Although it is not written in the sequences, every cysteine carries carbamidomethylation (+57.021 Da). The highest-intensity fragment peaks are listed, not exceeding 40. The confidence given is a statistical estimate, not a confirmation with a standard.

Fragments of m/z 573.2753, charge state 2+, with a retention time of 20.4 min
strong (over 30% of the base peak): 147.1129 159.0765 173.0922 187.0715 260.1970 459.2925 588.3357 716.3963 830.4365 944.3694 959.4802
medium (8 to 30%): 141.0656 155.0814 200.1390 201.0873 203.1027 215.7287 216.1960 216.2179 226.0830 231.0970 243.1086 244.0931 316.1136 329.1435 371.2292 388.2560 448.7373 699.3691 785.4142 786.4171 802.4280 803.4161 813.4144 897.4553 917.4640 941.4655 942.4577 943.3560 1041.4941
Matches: {"DAENQEAQLK": 0.99}
Monoisotopic mass: 1144.5360 Da; Error: +0.0 ppm; Backbone bonds with an ion: 8 of 9; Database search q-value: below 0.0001; Protein match: Nuclear migration protein nudC (NUDC, Q17QG2); Residues: 124-133; Measured neutral mass: 1144.536 Da
Peak identities: 147.1129 = y1, 260.1970 = y2, 388.2560 = y3, 459.2925 = y4, 588.3357 = y5, 716.3963 = y6, 830.4365 = y7, 959.4802 = y8, 187.0715 = b2, 316.1136 = b3, 371.2292 = y3-17, 699.3691 = y6-17, 813.4144 = y7-17, 941.4655 = y8-18, 942.4577 = y8-17, 159.0765 = a2, 173.0922 = int AE-28, 201.0873 = int AE, 226.0830 = int EN-18, 243.1086 = int NQ, 244.0931 = int EN, 329.1435 = int QEA

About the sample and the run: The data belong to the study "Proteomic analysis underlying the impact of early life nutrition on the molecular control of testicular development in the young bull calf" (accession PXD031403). Sample from Bos taurus. The peptides result from digestion with trypsin. Instrument: Q Exactive, HCD.